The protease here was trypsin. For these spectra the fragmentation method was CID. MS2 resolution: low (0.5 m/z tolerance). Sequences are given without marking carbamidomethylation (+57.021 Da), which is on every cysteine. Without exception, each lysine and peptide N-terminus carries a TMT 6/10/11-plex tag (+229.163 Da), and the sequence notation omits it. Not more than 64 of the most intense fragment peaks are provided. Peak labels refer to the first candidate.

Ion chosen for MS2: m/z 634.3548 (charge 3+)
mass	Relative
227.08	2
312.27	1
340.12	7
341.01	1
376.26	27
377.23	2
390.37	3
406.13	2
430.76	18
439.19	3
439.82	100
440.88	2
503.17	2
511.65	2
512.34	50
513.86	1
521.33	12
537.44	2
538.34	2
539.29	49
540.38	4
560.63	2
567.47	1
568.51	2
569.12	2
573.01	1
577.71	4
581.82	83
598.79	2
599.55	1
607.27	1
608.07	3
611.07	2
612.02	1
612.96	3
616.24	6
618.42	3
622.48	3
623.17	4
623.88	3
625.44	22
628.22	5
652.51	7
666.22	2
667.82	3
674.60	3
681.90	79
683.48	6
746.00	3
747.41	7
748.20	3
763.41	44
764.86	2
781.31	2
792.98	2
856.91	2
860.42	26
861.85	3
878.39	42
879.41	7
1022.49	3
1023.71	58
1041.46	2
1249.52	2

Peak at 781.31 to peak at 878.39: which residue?
The interval measures 97.08 and matches proline (P), residue mass 97.05.

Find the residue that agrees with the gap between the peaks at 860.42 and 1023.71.
For a gap of 163.29, the match is tyrosine (Y), with residue mass 163.06.

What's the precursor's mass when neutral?
1900.043 Da = 3 × (m/z − 1.00728).

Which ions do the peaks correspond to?
376.26 y(1) +K, 539.29 y(2) +Y, 652.51 y(3) +L, 781.31 y(4) +E, 878.39 y(5) +P, 439.82 y(5)^2, 1041.46 y(6) +Y, 577.71 y(7)^2 +L, 747.41 b(5), 860.42 b(6) +L, 430.76 b(6)^2, 1023.71 b(7) +Y, 512.34 b(7)^2, 1249.52 b(9) +PE, 625.44 b(9)^2, 681.90 b(10)^2 +L, 763.41 b(11)^2 +Y, 521.33 y(6)^2 or y(2)-H2O, 377.23 y(1)+i, 540.38 y(2)+i, 879.41 y(5)+i

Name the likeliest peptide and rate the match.
* SEVAMLYPELYK: 99%

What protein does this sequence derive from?
Probable phospholipid-transporting ATPase IIA (Atp9a, O70228), residues 900 to 911.